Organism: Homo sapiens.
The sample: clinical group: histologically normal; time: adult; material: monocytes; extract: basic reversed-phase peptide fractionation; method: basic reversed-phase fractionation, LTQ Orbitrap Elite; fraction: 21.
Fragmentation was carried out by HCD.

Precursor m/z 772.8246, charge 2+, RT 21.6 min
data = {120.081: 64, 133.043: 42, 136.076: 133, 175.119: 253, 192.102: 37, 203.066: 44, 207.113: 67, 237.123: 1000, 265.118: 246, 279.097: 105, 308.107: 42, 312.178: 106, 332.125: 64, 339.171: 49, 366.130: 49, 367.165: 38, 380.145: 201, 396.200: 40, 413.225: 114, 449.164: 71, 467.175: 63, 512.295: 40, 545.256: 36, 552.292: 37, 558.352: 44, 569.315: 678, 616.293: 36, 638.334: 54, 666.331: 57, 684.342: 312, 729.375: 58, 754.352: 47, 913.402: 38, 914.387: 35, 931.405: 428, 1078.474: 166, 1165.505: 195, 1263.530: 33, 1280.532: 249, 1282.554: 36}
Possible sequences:
1. TYDSFC[+57.0215]SN[+0.9840]GVTHR, 99%
Modified residues: carbamidomethylation on C6 and deamidation on N8; Formula: C64H93N19O24S; Theoretical neutral mass: 1543.6362 Da; Share of listed intensity explained: 90%; Bonds covered: 10 of 12; Source protein: Integrin beta-2 (ITGB2, P05107); Position in protein: 381-393; Species: Homo sapiens; Observed mass: 1543.635 Da
Labelled peaks: {"a2": 237.123, "y5": 569.315, "y8": 931.405, "y6": 684.342, "y1": 175.119, "y11": 1280.532, "b2": 265.118, "b3": 380.145, "y10": 1165.505, "y9": 1078.474, "imm(Y)": 136.076, "y3": 413.225, "y2": 312.178, "internal-YD": 279.097, "b4-H2O": 449.164, "imm(F)": 120.081, "b4": 467.175, "y6-H2O": 666.331, "internal-YDS": 366.130, "y7-NH3": 754.352, "internal-DS": 203.066, "imm(C(cam))": 133.043, "internal-FC[+57.0215]": 308.107, "y3-NH3": 396.200, "y4": 512.295, "y8-H2O": 913.402, "y5-NH3": 552.292, "y8-NH3": 914.387}